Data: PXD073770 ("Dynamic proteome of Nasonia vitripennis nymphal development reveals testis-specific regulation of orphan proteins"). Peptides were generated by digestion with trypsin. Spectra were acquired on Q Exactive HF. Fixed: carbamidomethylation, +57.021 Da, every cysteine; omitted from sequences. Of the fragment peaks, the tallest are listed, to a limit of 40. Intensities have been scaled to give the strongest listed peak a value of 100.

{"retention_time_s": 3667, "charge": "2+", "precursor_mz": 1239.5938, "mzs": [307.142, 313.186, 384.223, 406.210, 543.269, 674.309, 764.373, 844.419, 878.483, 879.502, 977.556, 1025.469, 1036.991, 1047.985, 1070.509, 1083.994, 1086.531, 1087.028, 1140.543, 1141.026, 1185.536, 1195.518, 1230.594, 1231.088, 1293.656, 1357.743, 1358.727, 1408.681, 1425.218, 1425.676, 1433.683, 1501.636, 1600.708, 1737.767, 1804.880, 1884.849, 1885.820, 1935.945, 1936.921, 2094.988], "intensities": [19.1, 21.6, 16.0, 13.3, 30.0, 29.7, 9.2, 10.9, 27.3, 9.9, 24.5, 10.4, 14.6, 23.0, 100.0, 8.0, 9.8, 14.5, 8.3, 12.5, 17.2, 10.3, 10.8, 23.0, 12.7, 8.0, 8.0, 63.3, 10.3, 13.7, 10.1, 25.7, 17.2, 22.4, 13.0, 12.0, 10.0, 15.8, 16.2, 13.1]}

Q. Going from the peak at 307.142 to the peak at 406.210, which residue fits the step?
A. Gap of 99.068 observed, consistent with residue mass 99.068 for valine (V).

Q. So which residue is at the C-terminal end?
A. The residue is lysine (K).

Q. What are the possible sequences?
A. VVNAPIFHVNSDDPEAVMHVCK
Assignment confidence: very strong

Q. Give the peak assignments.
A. 307.142 is y2; 406.210 is y3; 543.269 is y4; 674.309 is y5; 844.419 is y7; 1070.509 is y9; 1185.536 is y10; 1501.636 is y13; 1600.708 is y14; 1737.767 is y15; 1884.849 is y16; 1047.985 is y18++; 313.186 is b3; 384.223 is b4; 878.483 is b8; 977.556 is b9; 1293.656 is b12; 1408.681 is b13; 1804.880 is b17; 1036.991 is b19++; 1086.531 is b20++; 1230.594 is precursor-H2O++; 1231.088 is precursor-NH3++; 1087.028 is b20++ M+1

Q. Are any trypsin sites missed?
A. There are none.

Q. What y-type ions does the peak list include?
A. y2, y3, y4, y5, y7, y9, y10, y13, y14, y15, y16 and y18.

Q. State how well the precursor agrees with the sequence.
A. The m/z should be 1239.5989 in theory, so the error is -4.1 ppm.